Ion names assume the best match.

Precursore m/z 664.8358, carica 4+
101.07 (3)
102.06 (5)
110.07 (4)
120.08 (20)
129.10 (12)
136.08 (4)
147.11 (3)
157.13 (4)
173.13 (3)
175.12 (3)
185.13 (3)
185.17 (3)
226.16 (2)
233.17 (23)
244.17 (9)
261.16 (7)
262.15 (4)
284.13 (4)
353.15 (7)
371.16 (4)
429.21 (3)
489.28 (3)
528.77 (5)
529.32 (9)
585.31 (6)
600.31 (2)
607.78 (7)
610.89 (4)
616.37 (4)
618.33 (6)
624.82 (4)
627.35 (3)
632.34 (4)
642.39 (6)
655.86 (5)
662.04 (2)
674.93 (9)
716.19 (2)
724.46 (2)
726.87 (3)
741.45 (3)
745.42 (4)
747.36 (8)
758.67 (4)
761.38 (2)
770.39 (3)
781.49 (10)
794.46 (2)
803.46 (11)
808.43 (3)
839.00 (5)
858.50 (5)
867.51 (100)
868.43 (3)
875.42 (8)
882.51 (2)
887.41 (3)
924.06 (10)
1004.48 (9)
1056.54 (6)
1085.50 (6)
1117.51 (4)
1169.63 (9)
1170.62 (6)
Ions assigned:
  175.12 y1 +R
  262.15 y2 +S
  489.28 y4 +NI
  618.33 y5 +E
  747.36 y6 +E
  875.42 y7 +Q
  1004.48 y8 +E
  1056.54 b10
  528.77 b10++
  1169.63 b11 +L
  585.31 b11++
  726.87 b14++ +PGE
  770.39 b15++ +S
  600.31 y5-H2O
  429.21 y7-H2O++
  761.38 b15-H2O++
  284.13 int PGE
  371.16 int PGES
  101.07 imm. Q
  102.06 imm. E
  110.07 imm. H
  120.08 imm. F
Sequence: VKDAHMFVGALPGESIEQEENISR
Confidence in the match: 90%
Calculated mass: 2655.2963 Da
Precursor error: +6.7 ppm
Intensity explained: 27%
Bonds covered: 11 of 23
From protein: Multimeric flavodoxin WrbA (DEACI_2590, A0A8S0W8M1)
Location: 146-169
Precursor neutral mass: 2655.314 Da
Order not shown by the fragments: V1-A10, P12-E14, N21-I22

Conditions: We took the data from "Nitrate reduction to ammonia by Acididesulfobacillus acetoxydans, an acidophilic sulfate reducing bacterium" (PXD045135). Sampled organism(s): Acididesulfobacillus acetoxydans. Recorded for this sample: strain: DSM 29876; material: cells; medium: anoxic basal medium with glycerol and yeast extract; time: mid-exponential phase; treatment: sulfate as electron acceptor (20 mM sulfate). The protein sample was treated with trypsin for digestion. Fragmentation by HCD; spectra measured on Orbitrap Exploris 480.